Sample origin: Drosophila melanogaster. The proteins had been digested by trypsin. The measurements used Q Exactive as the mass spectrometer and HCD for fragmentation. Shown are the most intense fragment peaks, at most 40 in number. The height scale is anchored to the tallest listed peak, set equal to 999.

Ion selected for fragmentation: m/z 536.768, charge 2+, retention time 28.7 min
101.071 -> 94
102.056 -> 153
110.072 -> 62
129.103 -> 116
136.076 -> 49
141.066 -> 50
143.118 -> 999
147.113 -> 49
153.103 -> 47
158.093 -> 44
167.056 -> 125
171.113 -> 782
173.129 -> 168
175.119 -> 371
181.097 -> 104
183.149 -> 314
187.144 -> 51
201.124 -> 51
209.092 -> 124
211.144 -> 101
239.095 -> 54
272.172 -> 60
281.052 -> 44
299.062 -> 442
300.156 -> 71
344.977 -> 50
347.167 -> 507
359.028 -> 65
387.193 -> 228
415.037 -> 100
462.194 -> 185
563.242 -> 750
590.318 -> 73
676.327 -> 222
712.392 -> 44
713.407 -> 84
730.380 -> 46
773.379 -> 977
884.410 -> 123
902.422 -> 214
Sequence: AVEPITDGDR
Confidence: 0.99
Theoretical neutral mass: 1071.5197 Da
Matched intensity: 74%
Bonds covered: 7 of 9
Protein: Relative of woc, isoform C (row, A0A0B4KER0)
Location: 433-442
Organism: Drosophila melanogaster
Precursor neutral mass: 1071.521 Da
Fragment annotation: 175.12 y1+, 347.17 y3+, 462.19 y4+, 563.24 y5+, 676.33 y6+, 773.38 y7+, 387.19 y7++, 902.42 y8+, 171.11 b2+, 300.16 b3+, 158.09 y1-NH3+, 884.41 y8-H2O+, 153.10 b2-H2O+, 143.12 a2+, 183.15 int PI-CO, 211.14 int PI, 102.06 imm(E)